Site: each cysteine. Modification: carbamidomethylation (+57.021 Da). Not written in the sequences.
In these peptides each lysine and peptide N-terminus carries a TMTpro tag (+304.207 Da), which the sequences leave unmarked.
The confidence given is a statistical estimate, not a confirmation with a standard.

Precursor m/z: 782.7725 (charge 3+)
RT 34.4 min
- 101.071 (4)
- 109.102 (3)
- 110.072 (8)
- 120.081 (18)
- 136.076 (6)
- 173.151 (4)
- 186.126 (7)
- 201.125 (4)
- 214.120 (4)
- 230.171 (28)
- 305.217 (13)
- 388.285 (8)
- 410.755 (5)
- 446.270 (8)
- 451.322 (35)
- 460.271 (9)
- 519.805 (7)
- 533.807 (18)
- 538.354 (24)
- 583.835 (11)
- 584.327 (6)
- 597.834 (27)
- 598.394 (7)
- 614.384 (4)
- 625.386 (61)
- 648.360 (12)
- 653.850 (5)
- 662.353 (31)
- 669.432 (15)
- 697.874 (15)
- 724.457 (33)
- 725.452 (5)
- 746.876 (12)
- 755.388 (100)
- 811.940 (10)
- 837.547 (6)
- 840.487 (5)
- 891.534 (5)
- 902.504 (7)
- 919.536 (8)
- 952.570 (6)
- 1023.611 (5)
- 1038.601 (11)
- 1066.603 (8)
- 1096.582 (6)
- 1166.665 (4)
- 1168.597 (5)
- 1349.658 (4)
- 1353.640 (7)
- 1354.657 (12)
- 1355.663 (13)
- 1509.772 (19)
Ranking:
#1 RVNSSAFQEADIVSSK: high, 99%
Precursor mass error: +5.1 ppm | Backbone bonds with an ion: 10 of 15
Fragment annotation: 101.07 -> Q immonium; 120.08 -> F immonium; 186.13 -> VN-CO internal; 214.12 -> VN internal; 305.22 -> tag ion; 451.32 -> y1; 460.27 -> b6++; 533.81 -> b7++; 538.35 -> y2; 597.83 -> b8++; 625.39 -> y3; 653.85 -> b9-NH3++; 662.35 -> b9++; 697.87 -> b10++; 724.46 -> y4; 746.88 -> b11-NH3++; 755.39 -> b11++; 811.94 -> b12++; 837.55 -> y5; 891.53 -> a6; 902.50 -> b6-NH3; 919.54 -> b6; 952.57 -> y6; 1023.61 -> y7; 1066.60 -> b7; 1509.77 -> b11

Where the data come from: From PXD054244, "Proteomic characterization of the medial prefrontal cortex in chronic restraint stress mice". Origin (species): Mus musculus. Conditions of this sample: material: medial prefrontal cortex. The digestion used trypsin. Analysis was carried out on Orbitrap Fusion Lumos.